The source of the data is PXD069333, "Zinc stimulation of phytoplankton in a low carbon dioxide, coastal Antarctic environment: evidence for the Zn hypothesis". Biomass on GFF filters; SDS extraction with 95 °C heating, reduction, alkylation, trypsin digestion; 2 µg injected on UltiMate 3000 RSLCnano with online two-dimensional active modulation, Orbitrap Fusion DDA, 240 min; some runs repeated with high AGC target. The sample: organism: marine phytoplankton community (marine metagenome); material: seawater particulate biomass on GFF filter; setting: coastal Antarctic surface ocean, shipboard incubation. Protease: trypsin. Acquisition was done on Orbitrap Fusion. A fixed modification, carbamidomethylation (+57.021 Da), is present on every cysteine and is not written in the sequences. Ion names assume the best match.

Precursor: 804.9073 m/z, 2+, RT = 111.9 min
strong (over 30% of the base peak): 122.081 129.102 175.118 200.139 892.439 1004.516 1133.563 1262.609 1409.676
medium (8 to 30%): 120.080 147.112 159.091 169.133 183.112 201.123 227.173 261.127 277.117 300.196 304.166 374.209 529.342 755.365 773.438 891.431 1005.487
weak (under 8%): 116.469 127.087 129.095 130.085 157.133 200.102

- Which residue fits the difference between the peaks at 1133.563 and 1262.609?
  The gap equals 129.046 and corresponds to glutamate (E), which has a residue mass of 129.043.

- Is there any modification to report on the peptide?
  No, there is none to report.

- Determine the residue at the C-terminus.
  Arginine, symbol R.

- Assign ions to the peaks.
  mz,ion
1409.676,y11
1004.516,y8
1262.609,y10
175.118,y1
1133.563,y9
200.139,b2
891.431,y7
120.080,imm. F
183.112,b2-NH3
529.342,y4
277.117,internal-FE
227.173,internal-LI

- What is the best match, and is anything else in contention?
  AKFEELCSDLIQR
Posterior probability: 90%